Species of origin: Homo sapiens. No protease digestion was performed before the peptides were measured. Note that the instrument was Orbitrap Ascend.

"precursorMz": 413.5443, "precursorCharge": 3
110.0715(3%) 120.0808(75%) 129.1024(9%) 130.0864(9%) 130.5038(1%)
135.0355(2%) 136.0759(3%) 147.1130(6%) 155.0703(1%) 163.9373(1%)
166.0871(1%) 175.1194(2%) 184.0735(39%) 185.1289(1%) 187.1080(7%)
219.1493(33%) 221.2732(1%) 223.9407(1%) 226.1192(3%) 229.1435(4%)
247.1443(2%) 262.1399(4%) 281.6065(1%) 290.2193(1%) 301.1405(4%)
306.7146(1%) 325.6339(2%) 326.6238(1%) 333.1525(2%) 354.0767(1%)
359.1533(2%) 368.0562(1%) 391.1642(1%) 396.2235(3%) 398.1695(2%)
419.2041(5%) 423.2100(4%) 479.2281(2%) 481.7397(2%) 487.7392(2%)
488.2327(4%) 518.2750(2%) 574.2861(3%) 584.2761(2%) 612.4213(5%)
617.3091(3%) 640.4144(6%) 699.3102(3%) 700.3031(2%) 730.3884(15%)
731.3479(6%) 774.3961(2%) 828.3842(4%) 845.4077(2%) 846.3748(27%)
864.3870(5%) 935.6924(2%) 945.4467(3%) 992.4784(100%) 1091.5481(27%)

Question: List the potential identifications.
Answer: FVFDRPTNDK
Estimated probability: 99%
Alternatives: none close

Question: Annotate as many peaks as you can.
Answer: 992.4784 y8, 120.0808 F immonium, 219.1493 a2, 1091.5481 y9, 730.3884 y6, 130.0864 y1-NH3, 129.1024 y1-H2O, 147.1130 y1, 419.2041 FDR internal, 488.2327 y8-NH3^2, 262.1399 y2, 423.2100 y7^2, 828.3842 y7-NH3, 574.2861 y5, 247.1443 b2, 845.4077 y7, 359.1533 y3-NH3, 518.2750 VFDR internal, 487.7392 y8-H2O^2

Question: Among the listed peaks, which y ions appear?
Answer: y1, y2, y5, y6, y7, y8 and y9.

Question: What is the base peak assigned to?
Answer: At m/z 992.4784 the ion is y8, which denotes the last 8 residues (FDRPTNDK), charge 1+.

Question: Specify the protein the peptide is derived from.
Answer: Guanylate-binding protein 4 (GBP4, Q96PP9), residues 249 to 258 (not unique: other genes encoding it, 1).

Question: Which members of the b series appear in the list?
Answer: b2.